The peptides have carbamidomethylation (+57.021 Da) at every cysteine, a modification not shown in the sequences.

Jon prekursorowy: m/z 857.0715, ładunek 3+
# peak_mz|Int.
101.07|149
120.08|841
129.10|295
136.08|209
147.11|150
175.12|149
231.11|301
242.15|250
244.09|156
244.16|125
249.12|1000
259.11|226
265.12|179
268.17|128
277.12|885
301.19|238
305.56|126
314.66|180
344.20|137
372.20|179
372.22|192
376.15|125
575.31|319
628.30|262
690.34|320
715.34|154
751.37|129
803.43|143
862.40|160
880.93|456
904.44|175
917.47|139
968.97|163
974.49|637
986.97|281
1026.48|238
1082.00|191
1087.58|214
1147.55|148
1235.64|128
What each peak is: a2+ = 249.12 | b2+ = 277.12 | Imm-F = 120.08 | y9+ = 974.49 | y6+ = 690.34 | y5+ = 575.31 | y1-H2O+ = 129.10 | int IQ = 242.15 | y19++ = 1026.48 | b2-H2O+ = 259.11 | y10+ = 1087.58 | y20-NH3++ = 1082.00 | y17++ = 904.44 | y18++ = 968.97 | int QD = 244.09 | y1+ = 147.11 | Imm-Q = 101.07 | y7+ = 803.43 | y8+ = 917.47
Proposed peptides:
* EFIQDESGGDKEFLGNLDNNSLK (prob. 99%)
Molecular formula: C110H169N29O42 | Calculated monoisotopic mass: 2568.1980 Da | Matched intensity: 62% | Bond coverage: 11 of 22 | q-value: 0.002 | Taxon: Mus musculus | Peptide ends: one end was not made by the enzyme | Residues the ladder does not order: E1-F2, I3-Q4, S7-F13, N19-L22

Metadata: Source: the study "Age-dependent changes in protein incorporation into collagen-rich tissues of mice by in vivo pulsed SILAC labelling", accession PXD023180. The sample analysed here came from Mus musculus. Enzyme: trypsin. The spectra were recorded with HCD fragmentation.